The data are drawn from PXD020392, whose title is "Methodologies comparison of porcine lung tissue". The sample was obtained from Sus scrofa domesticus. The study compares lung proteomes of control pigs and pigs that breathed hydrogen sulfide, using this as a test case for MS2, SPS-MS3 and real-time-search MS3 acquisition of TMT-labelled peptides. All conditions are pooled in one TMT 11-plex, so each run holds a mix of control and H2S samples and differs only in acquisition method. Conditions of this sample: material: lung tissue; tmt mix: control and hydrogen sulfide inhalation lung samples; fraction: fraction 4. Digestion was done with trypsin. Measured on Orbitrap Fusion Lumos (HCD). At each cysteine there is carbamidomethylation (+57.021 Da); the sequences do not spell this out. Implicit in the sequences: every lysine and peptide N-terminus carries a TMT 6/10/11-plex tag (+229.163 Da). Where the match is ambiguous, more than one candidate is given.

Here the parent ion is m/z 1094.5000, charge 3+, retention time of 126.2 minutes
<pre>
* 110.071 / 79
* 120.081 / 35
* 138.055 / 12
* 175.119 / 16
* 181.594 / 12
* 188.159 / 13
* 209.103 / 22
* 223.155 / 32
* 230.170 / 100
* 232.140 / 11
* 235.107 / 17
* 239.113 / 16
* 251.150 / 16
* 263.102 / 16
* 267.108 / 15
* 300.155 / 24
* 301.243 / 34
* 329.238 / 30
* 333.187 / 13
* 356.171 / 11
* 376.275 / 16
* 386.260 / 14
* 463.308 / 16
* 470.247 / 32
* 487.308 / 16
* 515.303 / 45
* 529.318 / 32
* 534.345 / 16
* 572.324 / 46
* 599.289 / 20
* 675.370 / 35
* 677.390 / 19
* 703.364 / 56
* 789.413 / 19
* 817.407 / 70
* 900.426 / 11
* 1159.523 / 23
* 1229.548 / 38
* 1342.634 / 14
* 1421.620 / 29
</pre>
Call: VGEGMNM[+15.9949]GSDFDVFAHITNNTAEEHTGR (0.99)
Formula: C134[13C]4H210N39[15N]O49S2
Matched intensity: 84%
Bonds covered: 14 of 27
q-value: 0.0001
Neutral mass: 3280.478 Da
Matched peaks: imm H at 110.071, imm F at 120.081, y(1) at 175.119, internal AH at 209.103, internal HI-CO at 223.155, tag ion at 230.170, y(2) at 232.140, internal DF-CO at 235.107, internal HT at 239.113, internal HI at 251.150, internal DF at 263.102, internal EH at 267.108, a(1) at 301.243, b(1) at 329.238, y(3) at 333.187, internal FAH at 356.171, b(2) at 386.260, y(4) at 470.247, a(3) at 487.308, b(3) at 515.303, b(4) at 572.324, y(5) at 599.289, a(5) at 675.370, b(5) at 703.364, a(6) at 789.413, b(6) at 817.407, y(21)^2 at 1159.523, y(11) at 1229.548, y(12) at 1342.634, b(12)-CH4SO at 1421.620